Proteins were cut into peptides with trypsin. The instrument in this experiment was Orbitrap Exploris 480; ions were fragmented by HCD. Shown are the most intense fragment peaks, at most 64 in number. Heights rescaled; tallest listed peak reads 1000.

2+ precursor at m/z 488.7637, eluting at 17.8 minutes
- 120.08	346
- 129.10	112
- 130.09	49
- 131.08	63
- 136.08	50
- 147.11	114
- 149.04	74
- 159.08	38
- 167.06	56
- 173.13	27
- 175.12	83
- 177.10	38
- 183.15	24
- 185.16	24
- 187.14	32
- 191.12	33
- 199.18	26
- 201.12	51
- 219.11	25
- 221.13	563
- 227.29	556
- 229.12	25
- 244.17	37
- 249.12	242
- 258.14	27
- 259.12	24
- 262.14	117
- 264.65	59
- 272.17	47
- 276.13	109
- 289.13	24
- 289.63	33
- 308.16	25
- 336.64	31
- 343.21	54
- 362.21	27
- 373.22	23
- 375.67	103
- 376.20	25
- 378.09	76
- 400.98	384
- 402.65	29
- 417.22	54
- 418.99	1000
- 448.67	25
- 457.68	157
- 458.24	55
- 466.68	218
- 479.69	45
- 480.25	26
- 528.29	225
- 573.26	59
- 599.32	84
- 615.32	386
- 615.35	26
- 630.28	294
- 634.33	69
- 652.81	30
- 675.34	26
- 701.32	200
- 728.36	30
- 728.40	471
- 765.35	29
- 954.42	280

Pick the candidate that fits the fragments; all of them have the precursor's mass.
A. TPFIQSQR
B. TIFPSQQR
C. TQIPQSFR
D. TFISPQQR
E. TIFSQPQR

Candidate D, TFISPQQR. Tally of matched b and y ions: 1 for A, 4 for B, 2 for C, 8 for D and 6 for E.

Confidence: 90%
Ions assigned:
a2: 221.13
y6: 728.40
y5: 615.32
Imm-F: 120.08
b2: 249.12
y4: 528.29
y1: 175.12
y4²⁺: 264.65
b3: 362.21
prec-NH3²⁺: 480.25
y5²⁺: 308.16